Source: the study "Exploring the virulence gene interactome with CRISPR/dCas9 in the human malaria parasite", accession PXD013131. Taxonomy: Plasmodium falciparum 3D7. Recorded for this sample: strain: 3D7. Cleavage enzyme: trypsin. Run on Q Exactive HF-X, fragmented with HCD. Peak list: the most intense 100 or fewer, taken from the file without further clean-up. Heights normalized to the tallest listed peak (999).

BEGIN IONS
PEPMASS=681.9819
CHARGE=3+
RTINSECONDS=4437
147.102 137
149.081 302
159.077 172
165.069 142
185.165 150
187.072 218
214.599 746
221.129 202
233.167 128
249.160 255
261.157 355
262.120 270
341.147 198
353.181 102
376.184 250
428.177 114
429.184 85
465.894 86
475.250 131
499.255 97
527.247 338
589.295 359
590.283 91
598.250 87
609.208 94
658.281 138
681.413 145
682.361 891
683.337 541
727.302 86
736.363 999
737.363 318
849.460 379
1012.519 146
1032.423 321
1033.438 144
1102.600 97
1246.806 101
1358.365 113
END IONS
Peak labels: y2 +NK = 261.157, y3 +D = 376.184, y4 +V = 475.250, y5 +N = 589.295, y6 +F = 736.363, y7 +I = 849.460, y8 +Y = 1012.519, b4 = 428.177, b5 +V = 527.247, b6 +M = 658.281, b10 = 1032.423, b7-H2O = 727.302, a5 = 499.255, int TG = 159.077, int GE = 187.072, int FN = 262.120, int PDQ = 341.147, y6+i = 737.363
Candidate sequences:
1. SPDQVMSTGEYIFNVDNK, probability 99%
Formula: C88H134N22O32S | Monoisotopic mass: 2042.9255 Da | Precursor error: -0.8 ppm | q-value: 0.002 | Protein match: Uncharacterized protein (PF3D7_1332200, A0A5K1K8U2) | Residues whose order the peaks leave open: S1-Q4, S7-E10, N17-K18